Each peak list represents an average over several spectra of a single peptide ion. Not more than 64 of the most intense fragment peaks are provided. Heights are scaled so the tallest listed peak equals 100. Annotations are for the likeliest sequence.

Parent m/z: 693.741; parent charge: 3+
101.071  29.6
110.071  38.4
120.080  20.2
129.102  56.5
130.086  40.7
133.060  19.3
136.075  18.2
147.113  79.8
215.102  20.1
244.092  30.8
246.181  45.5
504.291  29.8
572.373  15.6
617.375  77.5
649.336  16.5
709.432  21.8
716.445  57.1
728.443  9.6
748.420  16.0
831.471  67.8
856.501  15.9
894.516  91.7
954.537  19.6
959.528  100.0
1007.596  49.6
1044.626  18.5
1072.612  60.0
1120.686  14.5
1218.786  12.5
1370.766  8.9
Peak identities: y1 at 147.113 | y2 at 246.181 | y5 at 572.373 | y6 at 709.432 | y8 at 894.516 | y9 at 1007.596 | y10 at 1120.686 | b4 at 504.291 | b5 at 617.375 | b6 at 716.445 | b7 at 831.471 | b8 at 959.528 | b9 at 1072.612 | b12 at 1370.766 | y1-H2O at 129.102 | y1-NH3 at 130.086 | a9 at 1044.626 | VD internal at 215.102 | DQ internal at 244.092 | imm. Q at 101.071 | imm. H at 110.071 | imm. Y at 136.075
Shortlist:
* RYALLVDQLIGQHQVVVK	0.99
PTMs: none | Calculated mass: 2078.2000 Da | Bonds covered: 11 of 17 | Protein match: Chemotaxis protein CheA (cheA, P07363) | Residues: 591-608 | Order not shown by the fragments: R1-L4, G11-Q12, Q14-V16

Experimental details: The sample is from Escherichia coli. The peptide ions were fragmented by HCD.